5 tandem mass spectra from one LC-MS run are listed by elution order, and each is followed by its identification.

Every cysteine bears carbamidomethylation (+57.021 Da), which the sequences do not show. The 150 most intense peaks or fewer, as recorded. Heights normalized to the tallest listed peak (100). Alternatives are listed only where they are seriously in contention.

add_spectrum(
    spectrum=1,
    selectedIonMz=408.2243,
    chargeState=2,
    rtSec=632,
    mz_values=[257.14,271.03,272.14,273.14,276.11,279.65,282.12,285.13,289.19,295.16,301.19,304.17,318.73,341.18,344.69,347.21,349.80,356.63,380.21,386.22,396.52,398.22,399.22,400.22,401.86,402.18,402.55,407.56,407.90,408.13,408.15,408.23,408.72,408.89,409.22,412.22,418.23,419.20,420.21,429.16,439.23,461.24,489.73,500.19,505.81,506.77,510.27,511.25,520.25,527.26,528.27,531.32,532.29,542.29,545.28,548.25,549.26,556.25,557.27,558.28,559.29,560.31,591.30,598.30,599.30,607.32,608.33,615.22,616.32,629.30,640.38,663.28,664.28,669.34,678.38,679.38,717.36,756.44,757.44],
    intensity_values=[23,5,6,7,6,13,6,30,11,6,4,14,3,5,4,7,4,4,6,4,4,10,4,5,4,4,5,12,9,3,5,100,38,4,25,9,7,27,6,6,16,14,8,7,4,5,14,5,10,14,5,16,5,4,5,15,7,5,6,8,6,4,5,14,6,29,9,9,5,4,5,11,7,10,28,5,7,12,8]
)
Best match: HFIEAAK
Reliability: 99%
PTMs: none
Assignments:
| m/z | ion |
|---|---|
| 257.14 | a2+ |
| 285.13 | b2+ |
| 289.19 | y3+ |
| 380.21 | b3-H2O+ |
| 398.22 | b3+ |
| 399.22 | b3+ M+1 |
| 400.22 | y4-H2O+ |
| 408.23 | prec++ |
| 408.72 | prec++ M+1 |
| 418.23 | y4+ |
| 461.24 | internal FIEA |
| 527.26 | b4+ |
| 528.27 | b4+ M+1 |
| 531.32 | y5+ |
| 598.30 | b5+ |
| 599.30 | b5+ M+1 |
| 669.34 | b6+ |
| 678.38 | y6+ |
| 679.38 | y6+ M+1 |
Likely also present: GHSM[+15.9949]ADPATYR [z=3] - b3+ 282.12, b4+ 429.16, y3+ 439.23, b5+ 500.19, y4+ 510.27, y5+ 607.32, b6+ 615.22

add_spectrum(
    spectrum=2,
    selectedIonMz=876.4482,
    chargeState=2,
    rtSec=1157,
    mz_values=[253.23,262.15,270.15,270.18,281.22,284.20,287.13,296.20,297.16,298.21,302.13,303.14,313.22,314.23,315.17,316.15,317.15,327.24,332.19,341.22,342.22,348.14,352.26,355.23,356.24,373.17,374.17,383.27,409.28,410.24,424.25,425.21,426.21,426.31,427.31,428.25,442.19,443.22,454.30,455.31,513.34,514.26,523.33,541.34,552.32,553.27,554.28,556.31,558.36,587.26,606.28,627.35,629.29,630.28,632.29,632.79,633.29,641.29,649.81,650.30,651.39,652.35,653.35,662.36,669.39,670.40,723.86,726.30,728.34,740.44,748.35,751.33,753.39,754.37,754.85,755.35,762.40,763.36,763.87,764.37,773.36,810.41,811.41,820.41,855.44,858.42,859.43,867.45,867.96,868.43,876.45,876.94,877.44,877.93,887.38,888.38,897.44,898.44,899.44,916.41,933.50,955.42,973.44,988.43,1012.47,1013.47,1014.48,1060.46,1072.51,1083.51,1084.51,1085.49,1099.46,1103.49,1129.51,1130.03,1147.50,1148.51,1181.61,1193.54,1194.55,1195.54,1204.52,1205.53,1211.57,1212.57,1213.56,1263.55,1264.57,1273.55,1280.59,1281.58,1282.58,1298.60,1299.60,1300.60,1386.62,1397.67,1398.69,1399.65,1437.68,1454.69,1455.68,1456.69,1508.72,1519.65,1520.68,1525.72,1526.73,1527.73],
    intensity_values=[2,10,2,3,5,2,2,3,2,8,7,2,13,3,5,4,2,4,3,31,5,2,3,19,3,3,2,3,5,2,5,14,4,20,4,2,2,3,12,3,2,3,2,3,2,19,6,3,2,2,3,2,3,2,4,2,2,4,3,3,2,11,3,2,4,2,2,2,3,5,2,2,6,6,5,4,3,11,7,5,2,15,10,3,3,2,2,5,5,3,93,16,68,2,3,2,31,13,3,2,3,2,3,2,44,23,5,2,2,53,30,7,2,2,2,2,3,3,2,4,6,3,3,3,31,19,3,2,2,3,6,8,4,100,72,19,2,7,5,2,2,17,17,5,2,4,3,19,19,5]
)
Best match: ILAGVSQADSGTVQYSR
Reliability: 99%
PTMs: none
Assignments:
| m/z | ion |
|---|---|
| 262.15 | y2+ |
| 287.13 | internal SQA |
| 297.16 | internal VSQ-H2O |
| 298.21 | b3+ |
| 315.17 | internal VSQ |
| 327.24 | a4+ |
| 341.22 | internal LAGV |
| 342.22 | internal LAGV M+1 |
| 355.23 | b4+ |
| 356.24 | b4+ M+1 |
| 425.21 | y3+ |
| 426.21 | y3+ M+1 |
| 426.31 | a5+ |
| 427.31 | a5+ M+1 |
| 454.30 | b5+ |
| 455.31 | b5+ M+1 |
| 513.34 | a6+ |
| 523.33 | b6-H2O+ |
| 541.34 | b6+ |
| 553.27 | y4+ |
| 554.28 | y4+ M+1 |
| 641.29 | y12-NH3++ |
| 649.81 | y12++ |
| 650.30 | y12++ M+1 |
| 652.35 | y5+ |
| 653.35 | y5+ M+1 |
| 669.39 | b7+ |
| 670.40 | b7+ M+1 |
| 740.44 | b8+ |
| 753.39 | y6+ |
| 754.85 | y15-NH3++ |
| 755.35 | y15-NH3++ M+1 |
| 763.36 | y15++ |
| 763.87 | y15++ M+1 |
| 764.37 | y15++ M+2 |
| 810.41 | y7+ |
| 811.41 | y7+ M+1 |
| 867.45 | prec-H2O++ |
| 867.96 | prec-H2O++ M+1 |
| 876.45 | prec++ |
| 897.44 | y8+ |
| 898.44 | y8+ M+1 |
| 899.44 | y8+ M+2 |
| 1012.47 | y9+ |
| 1013.47 | y9+ M+1 |
| 1014.48 | y9+ M+2 |
| 1083.51 | y10+ |
| 1084.51 | y10+ M+1 |
| 1181.61 | b13-H2O+ |
| 1193.54 | y11-H2O+ |
| 1194.55 | y11-NH3+ |
| 1211.57 | y11+ |
| 1212.57 | y11+ M+1 |
| 1213.56 | y11+ M+2 |
| 1280.59 | y12-H2O+ |
| 1281.58 | y12-NH3+ |
| 1282.58 | y12-NH3+ M+1 |
| 1298.60 | y12+ |
| 1299.60 | y12+ M+1 |
| 1300.60 | y12+ M+2 |
| 1397.67 | y13+ |
| 1454.69 | y14+ |
| 1455.68 | y14+ M+1 |
| 1456.69 | y14+ M+2 |
| 1525.72 | y15+ |
| 1526.73 | y15+ M+1 |
| 1527.73 | y15+ M+2 |

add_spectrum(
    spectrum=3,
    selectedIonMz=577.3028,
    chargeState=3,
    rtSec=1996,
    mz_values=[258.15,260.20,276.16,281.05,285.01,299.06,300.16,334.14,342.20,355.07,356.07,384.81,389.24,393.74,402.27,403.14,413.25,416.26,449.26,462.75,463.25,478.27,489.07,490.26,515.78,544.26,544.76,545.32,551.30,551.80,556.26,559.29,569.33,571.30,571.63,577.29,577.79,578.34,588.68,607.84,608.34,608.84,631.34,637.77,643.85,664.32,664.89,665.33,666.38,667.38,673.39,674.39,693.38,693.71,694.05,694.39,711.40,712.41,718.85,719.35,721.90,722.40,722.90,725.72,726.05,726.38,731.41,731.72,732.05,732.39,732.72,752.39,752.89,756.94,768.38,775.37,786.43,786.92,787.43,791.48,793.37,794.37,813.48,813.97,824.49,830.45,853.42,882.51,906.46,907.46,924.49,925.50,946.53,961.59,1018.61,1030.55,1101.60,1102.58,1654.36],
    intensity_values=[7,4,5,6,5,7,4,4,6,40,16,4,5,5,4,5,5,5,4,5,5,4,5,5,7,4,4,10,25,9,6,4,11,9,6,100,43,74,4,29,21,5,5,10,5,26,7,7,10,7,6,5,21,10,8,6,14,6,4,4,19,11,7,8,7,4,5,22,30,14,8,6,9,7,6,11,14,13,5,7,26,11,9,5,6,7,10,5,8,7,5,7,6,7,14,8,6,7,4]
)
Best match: GTEDLLADELKELGAR
Reliability: 99%
PTMs: none
Assignments:
| m/z | ion |
|---|---|
| 300.16 | internal LAD |
| 342.20 | internal DLL |
| 393.74 | y7++ |
| 403.14 | b4+ |
| 416.26 | y4+ |
| 449.26 | y8-H2O++ |
| 515.78 | y9++ |
| 551.30 | y10++ |
| 551.80 | y10++ M+1 |
| 571.30 | prec-H2O+++ |
| 571.63 | prec-H2O+++ M+1 |
| 607.84 | y11++ |
| 673.39 | y6+ |
| 674.39 | y6+ M+1 |
| 721.90 | y13++ |
| 722.40 | y13++ M+1 |
| 722.90 | y13++ M+2 |
| 786.43 | y14++ |
| 786.92 | y14++ M+1 |
| 787.43 | y14++ M+2 |
| 1030.55 | y9+ |
| 1101.60 | y10+ |

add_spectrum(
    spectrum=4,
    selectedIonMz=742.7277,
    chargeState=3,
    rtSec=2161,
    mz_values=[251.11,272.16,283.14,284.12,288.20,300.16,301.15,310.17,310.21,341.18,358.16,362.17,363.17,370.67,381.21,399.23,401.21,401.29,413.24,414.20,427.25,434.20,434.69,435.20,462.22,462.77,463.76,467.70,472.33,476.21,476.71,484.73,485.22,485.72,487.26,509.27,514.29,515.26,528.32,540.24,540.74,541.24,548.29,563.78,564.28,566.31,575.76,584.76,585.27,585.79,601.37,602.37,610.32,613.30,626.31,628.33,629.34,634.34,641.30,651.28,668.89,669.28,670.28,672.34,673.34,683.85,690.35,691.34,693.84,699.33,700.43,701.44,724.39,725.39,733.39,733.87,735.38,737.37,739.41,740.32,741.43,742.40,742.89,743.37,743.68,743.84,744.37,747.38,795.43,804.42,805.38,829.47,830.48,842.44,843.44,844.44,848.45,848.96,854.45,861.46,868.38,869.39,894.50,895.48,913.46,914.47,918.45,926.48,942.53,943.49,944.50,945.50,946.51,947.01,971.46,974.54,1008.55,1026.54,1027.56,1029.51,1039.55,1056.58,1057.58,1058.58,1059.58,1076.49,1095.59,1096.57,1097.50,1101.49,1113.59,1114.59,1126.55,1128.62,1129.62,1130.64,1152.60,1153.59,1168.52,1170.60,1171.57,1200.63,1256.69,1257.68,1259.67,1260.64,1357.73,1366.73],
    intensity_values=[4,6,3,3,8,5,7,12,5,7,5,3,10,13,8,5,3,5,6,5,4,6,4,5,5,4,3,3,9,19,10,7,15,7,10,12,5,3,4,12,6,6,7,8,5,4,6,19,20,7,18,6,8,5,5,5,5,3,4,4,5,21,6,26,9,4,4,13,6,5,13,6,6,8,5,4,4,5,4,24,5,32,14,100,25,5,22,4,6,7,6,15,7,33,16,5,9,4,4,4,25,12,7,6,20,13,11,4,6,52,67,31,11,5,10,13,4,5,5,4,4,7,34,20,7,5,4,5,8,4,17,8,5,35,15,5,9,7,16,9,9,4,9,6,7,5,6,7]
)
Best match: LTLGENIGDLSGLTVAYQAYK
Reliability: 99%
PTMs: none
Assignments:
| m/z | ion |
|---|---|
| 272.16 | internal TLG |
| 300.16 | internal LGE |
| 310.17 | y2+ |
| 310.21 | b3-H2O+ |
| 363.17 | internal AYQ |
| 381.21 | y3+ |
| 401.21 | internal TLGE |
| 414.20 | internal LGEN |
| 434.20 | internal AYQA |
| 509.27 | y4+ |
| 514.29 | b5+ |
| 548.29 | y10-H2O++ |
| 610.32 | b6-H2O+ |
| 628.33 | b6+ |
| 672.34 | y5+ |
| 673.34 | y5+ M+1 |
| 724.39 | b7-NH3+ |
| 842.44 | y7+ |
| 843.44 | y7+ M+1 |
| 844.44 | y7+ M+2 |
| 848.45 | y16-NH3++ |
| 913.46 | b9+ |
| 914.47 | b9+ M+1 |
| 943.49 | y8+ |
| 1008.55 | b10-H2O+ |
| 1026.54 | b10+ |
| 1039.55 | y9-NH3+ |
| 1056.58 | y9+ |
| 1113.59 | b11+ |
| 1114.59 | b11+ M+1 |
| 1152.60 | b12-H2O+ |
| 1153.59 | b12-H2O+ M+1 |
| 1170.60 | b12+ |
| 1200.63 | y11+ |
| 1366.73 | b14-H2O+ |
Likely also present: HVSESEAQTQALDEVEALLR [z=3] - y2+ 288.20, y3+ 401.29, y4+ 472.33, b5+ 540.24, y5+ 601.37, y6+ 700.43, b7+ 740.32, b8+ 868.38, y10+ 1128.62, b11+ 1168.52, y11+ 1256.69, y12+ 1357.73

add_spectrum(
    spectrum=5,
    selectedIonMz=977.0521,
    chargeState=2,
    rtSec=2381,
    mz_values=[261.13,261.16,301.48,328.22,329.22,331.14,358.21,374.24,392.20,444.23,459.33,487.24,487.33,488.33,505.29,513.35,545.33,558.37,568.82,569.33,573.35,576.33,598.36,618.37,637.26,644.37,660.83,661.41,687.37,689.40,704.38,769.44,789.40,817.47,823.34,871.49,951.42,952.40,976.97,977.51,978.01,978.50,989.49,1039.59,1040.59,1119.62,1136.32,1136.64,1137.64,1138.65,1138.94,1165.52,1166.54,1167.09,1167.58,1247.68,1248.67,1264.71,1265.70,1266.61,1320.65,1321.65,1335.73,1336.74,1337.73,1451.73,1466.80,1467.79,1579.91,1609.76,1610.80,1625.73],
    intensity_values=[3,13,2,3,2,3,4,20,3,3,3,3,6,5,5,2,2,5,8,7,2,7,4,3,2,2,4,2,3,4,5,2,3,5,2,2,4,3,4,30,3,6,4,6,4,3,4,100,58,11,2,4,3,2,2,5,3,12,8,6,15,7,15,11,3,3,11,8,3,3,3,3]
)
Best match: LFLLMAQPPQENVLALR
Reliability: 90%
PTMs: none
Assignments:
| m/z | ion |
|---|---|
| 261.16 | b2+ |
| 358.21 | internal LLM |
| 374.24 | b3+ |
| 444.23 | internal LMAQ |
| 459.33 | a4+ |
| 487.33 | b4+ |
| 505.29 | internal FLLM |
| 568.82 | y10++ |
| 569.33 | y10++ M+1 |
| 618.37 | b5+ |
| 661.41 | a6+ |
| 689.40 | b6+ |
| 817.47 | b7+ |
| 1039.59 | y9+ |
| 1040.59 | y9+ M+1 |
| 1119.62 | y10-NH3+ |
| 1136.64 | y10+ |
| 1137.64 | y10+ M+1 |
| 1138.65 | y10+ M+2 |
| 1247.68 | y11-NH3+ |
| 1264.71 | y11+ |
| 1265.70 | y11+ M+1 |
| 1335.73 | y12+ |
| 1336.74 | y12+ M+1 |
| 1337.73 | y12+ M+2 |
| 1466.80 | y13+ |
| 1467.79 | y13+ M+1 |

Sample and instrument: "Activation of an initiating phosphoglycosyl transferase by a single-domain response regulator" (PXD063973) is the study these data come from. The sample originates from Myxococcus xanthus DK 1622. Sample details: strain: DK1622 background; material: cells. The peptides come from proteins digested with trypsin. Mass spectrometer Orbitrap Exploris 480, fragmentation HCD.